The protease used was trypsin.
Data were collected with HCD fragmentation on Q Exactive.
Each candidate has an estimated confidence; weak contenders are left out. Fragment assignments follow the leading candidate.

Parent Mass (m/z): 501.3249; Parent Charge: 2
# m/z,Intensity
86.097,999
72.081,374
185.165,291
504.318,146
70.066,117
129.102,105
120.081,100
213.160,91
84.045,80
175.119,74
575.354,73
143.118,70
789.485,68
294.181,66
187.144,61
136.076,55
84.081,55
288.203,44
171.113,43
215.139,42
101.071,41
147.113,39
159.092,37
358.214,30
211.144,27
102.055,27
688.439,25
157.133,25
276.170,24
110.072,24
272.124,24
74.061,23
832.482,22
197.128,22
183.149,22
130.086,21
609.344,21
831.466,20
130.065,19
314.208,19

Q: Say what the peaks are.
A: 70.066 [immonium P]; 72.081 [immonium V]; 74.061 [immonium T]; 84.081 [immonium K-NH3]; 86.097 [immonium L/I]; 120.081 [immonium F]; 129.102 [y1-H2O]; 130.086 [y1-NH3]; 147.113 [y1]; 183.149 [int(PL-CO)]; 185.165 [a2]; 187.144 [int(LT-CO)]; 197.128 [int(LT-H2O)]; 211.144 [int(PL)]; 213.160 [b2]; 215.139 [int(LT)]; 276.170 [y2-H2O]; 294.181 [y2]; 314.208 [b3]; 358.214 [int(PLF)]; 504.318 [y4]; 575.354 [y5]; 688.439 [y6]; 789.485 [y7]

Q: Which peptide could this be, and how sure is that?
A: VLTLAPLFK
Match confidence: high, 99%

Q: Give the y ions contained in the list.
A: y1, y2, y4, y5, y6 and y7.

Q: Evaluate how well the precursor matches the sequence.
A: theoretical_mz=501.3233; error=+3.1 ppm.

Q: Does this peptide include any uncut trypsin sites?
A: None present.